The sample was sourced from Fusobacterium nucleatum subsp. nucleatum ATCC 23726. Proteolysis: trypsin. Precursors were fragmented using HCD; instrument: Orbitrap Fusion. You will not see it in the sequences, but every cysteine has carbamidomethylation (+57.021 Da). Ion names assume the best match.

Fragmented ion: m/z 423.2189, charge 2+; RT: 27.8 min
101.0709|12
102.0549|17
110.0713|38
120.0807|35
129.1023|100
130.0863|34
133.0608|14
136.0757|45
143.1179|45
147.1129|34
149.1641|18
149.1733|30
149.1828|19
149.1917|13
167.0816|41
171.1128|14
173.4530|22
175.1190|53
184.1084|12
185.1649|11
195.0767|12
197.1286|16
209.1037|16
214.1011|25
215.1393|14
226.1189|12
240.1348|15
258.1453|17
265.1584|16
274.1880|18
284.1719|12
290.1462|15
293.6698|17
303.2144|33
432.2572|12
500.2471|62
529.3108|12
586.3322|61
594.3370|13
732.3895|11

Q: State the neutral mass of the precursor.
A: From (m/z − 1.00728) × 2 we get 844.423 Da.

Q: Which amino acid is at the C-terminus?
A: Arginine (R)

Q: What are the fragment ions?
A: y5 at 586.3322; y1 at 175.1190; y2 at 303.2144; y5(2+) at 293.6698; imm(E) at 102.0549; y4(2+) at 265.1584; a1 at 101.0709; y3 at 432.2572; y4 at 529.3108

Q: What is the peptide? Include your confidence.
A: QMGPEKR (98%)

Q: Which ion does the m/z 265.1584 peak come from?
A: m/z 265.1584 corresponds to y4(2+), i.e. the last 4 residues (PEKR), charge 2+.